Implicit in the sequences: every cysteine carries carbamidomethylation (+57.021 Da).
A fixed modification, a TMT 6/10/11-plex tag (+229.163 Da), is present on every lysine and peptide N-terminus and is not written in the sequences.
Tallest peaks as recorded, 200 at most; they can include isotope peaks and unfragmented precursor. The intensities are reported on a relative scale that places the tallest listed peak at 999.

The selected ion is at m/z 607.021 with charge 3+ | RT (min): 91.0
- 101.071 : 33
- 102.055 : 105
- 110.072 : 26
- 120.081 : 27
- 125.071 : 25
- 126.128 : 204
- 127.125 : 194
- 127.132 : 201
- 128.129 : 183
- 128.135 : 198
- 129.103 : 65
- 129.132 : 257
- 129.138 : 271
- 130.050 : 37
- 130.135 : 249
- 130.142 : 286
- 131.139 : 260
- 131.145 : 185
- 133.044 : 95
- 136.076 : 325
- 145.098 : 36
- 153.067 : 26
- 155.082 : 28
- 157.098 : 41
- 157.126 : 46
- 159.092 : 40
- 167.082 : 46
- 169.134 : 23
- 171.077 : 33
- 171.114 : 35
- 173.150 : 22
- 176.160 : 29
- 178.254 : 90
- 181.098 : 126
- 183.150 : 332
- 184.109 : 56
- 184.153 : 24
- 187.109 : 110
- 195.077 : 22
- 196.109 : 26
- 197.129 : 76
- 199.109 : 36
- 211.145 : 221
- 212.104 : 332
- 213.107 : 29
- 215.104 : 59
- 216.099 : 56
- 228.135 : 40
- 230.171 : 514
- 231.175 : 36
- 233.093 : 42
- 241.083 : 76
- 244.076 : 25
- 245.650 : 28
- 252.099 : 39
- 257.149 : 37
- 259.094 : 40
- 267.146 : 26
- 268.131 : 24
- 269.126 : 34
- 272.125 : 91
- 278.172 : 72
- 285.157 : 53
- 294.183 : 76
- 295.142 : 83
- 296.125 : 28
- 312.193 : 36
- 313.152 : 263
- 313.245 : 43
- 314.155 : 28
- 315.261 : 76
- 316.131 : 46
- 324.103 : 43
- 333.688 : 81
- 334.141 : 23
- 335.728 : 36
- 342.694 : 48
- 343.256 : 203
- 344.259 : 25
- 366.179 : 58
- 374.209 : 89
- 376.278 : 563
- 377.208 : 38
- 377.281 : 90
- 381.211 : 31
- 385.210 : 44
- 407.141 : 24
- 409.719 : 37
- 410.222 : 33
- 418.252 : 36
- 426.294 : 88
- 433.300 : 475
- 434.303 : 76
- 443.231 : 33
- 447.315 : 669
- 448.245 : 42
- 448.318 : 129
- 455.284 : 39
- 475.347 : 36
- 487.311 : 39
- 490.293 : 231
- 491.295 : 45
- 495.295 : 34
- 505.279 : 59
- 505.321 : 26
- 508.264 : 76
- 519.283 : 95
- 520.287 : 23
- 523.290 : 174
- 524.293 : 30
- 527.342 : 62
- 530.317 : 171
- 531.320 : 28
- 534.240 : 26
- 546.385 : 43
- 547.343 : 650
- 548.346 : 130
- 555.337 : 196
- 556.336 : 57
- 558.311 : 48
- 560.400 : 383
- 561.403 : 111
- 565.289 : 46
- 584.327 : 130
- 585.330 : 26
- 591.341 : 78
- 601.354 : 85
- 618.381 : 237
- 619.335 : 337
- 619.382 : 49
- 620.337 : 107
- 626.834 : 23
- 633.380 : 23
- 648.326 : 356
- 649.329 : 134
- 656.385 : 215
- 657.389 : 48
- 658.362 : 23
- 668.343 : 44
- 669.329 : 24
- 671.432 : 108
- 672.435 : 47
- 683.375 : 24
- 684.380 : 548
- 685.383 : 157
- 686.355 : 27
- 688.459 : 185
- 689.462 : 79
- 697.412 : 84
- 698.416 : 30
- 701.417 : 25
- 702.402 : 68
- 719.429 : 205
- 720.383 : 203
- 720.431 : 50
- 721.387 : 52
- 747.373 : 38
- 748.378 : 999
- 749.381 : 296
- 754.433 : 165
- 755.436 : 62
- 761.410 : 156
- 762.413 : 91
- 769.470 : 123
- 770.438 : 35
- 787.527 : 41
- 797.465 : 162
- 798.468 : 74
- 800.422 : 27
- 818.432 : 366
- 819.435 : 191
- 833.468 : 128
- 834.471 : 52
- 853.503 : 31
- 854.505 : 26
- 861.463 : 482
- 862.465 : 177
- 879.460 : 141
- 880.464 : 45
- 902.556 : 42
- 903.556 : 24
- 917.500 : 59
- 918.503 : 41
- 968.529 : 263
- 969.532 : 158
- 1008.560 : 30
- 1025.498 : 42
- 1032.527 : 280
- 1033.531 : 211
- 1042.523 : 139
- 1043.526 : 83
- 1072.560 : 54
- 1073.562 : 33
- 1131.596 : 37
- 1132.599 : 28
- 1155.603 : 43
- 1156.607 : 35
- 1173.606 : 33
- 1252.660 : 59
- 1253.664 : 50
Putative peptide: M[Oxidation]AAELGVDVQLAK (0.99)
Theoretical neutral mass: 1818.0327 Da
Organism: Desulfitobacterium hafniense
Neutral mass: 1818.041 Da
Termini: one end was not made by the enzyme
Residues the ladder does not order: none
Fragment ions: 101.071 -> immonium Q, 102.055 -> immonium E, 126.128 -> reporter ion, 127.125 -> reporter ion, 127.132 -> reporter ion, 128.129 -> reporter ion, 128.135 -> reporter ion, 129.132 -> reporter ion, 129.138 -> reporter ion, 130.135 -> reporter ion, 130.142 -> reporter ion, 131.139 -> reporter ion, 131.145 -> reporter ion, 230.171 -> cleaved tag, 231.175 -> cleaved tag isotope, 272.125 -> internal AAE, 376.278 -> y1, 377.208 -> b1, 377.281 -> y1 isotope, 385.210 -> internal AAEL, 447.315 -> y2, 448.245 -> b2, 448.318 -> y2 isotope, 455.284 -> b3-64, 519.283 -> b3, 520.287 -> b3 isotope, 560.400 -> y3, 561.403 -> y3 isotope, 584.327 -> b4-64, 585.330 -> b4-64 isotope, 648.326 -> b4, 649.329 -> b4 isotope, 671.432 -> y4-17, 672.435 -> y4-17 isotope, 688.459 -> y4, 689.462 -> y4 isotope, 697.412 -> b5-64, 698.416 -> b5-64 isotope, 754.433 -> b6-64, 755.436 -> b6-64 isotope, 761.410 -> b5, 762.413 -> b5 isotope, 787.527 -> y5, 800.422 -> b6-18, 818.432 -> b6, 819.435 -> b6 isotope, 853.503 -> b7-64, 854.505 -> b7-64 isotope, 902.556 -> y6, 903.556 -> y6 isotope, 917.500 -> b7, 918.503 -> b7 isotope, 968.529 -> b8-64, 969.532 -> b8-64 isotope, 1032.527 -> b8, 1033.531 -> b8 isotope, 1131.596 -> b9, 1132.599 -> b9 isotope

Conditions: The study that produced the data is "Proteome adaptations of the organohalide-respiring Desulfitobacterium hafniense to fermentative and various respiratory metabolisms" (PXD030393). This one is from Desulfitobacterium hafniense DCB-2. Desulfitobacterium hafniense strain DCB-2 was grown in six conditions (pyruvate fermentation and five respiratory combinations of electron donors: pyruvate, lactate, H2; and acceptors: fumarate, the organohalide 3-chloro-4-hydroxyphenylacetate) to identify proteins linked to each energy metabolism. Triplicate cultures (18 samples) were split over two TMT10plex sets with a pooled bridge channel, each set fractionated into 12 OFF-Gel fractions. Sample conditions: strain: DCB-2; material: cells; extract: OFF-Gel peptide fraction; fraction: 02. Protein cleavage by trypsin. Spectra from Orbitrap Fusion Lumos, fragmentation method HCD.